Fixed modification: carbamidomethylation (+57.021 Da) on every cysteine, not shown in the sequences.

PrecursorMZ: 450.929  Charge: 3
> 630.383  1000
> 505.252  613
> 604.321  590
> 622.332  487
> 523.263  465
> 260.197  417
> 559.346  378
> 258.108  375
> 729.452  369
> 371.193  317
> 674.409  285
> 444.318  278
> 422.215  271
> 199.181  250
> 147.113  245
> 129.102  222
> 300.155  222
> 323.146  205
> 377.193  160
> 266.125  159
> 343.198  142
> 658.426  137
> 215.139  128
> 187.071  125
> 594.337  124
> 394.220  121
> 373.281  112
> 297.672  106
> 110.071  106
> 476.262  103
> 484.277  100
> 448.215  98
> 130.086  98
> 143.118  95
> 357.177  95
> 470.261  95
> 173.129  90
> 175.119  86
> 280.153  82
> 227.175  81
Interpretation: GAHGVTVVADALLK
P(correct): 0.99
Other contenders: -
Modified residues: none
Share of listed intensity explained: 82%
Bond coverage: 11 of 13
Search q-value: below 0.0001
Observed mass: 1349.765 Da
Order not shown by the fragments: G1-H3
Peaks accounted for: 110.071 imm. H, 129.102 y1-H2O, 130.086 y1-NH3, 147.113 y1, 187.071 internal-AD, 199.181 internal-LL-CO, 227.175 internal-LL, 258.108 internal-ADA, 260.197 y2, 266.125 b3, 300.155 internal-DAL, 323.146 b4, 357.177 internal-VADA, 371.193 internal-ADAL, 373.281 y3, 394.220 a5, 422.215 b5, 444.318 y4, 505.252 b6-H2O, 523.263 b6, 559.346 y5, 594.337 a7, 604.321 b7-H2O, 622.332 b7, 630.383 y6, 729.452 y7

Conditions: Species in the dataset: Sulfurospirillum multivorans and Sulfurospirillum cavolei NBRC 109482. The sample: material: cells; extract: crude extract, short SDS gel cleanup. The enzyme used for digestion was trypsin. Recorded with HCD fragmentation (instrument: Orbitrap Fusion).